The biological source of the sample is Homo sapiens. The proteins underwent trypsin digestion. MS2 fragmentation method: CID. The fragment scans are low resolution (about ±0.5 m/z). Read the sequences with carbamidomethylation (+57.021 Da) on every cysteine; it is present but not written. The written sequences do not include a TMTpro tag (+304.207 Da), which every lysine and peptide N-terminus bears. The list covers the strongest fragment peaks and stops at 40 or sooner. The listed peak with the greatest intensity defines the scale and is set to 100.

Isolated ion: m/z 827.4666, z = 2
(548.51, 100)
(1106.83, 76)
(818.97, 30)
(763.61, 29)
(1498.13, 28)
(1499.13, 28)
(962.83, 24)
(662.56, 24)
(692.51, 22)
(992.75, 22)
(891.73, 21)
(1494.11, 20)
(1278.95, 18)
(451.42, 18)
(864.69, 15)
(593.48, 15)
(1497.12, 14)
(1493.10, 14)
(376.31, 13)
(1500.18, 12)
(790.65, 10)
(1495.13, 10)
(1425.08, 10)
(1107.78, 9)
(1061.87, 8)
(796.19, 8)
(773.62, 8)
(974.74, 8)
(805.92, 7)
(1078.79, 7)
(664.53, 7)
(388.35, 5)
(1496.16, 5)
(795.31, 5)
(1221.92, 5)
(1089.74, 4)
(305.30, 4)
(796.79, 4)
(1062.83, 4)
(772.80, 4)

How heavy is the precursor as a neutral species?
Using (m/z − 1.00728) × 2, the mass is 1652.919 Da.

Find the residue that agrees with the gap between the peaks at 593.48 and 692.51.
The gap is 99.03, which matches valine (V), residue mass 99.07.

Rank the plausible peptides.
AGCVATQNPK, probability 0.99

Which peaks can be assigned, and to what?
* 451.42 = y1
* 548.51 = y2
* 662.56 = y3
* 790.65 = y4
* 891.73 = y5
* 962.83 = y6
* 1061.87 = y7
* 1221.92 = y8
* 1278.95 = y9
* 376.31 = b1
* 593.48 = b3
* 692.51 = b4
* 763.61 = b5
* 864.69 = b6
* 992.75 = b7
* 1106.83 = b8
* 772.80 = y4-H2O
* 773.62 = y4-NH3
* 974.74 = b7-H2O
* 1089.74 = b8-NH3
* 664.53 = a4
* 1078.79 = a8
* 1062.83 = y7+i
* 1107.78 = b8+i

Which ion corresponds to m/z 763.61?
Peak m/z 763.61 -> b5: the first 5 residues (AGCVA), charge 1+.

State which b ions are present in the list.
b1, b3, b4, b5, b6, b7 and b8.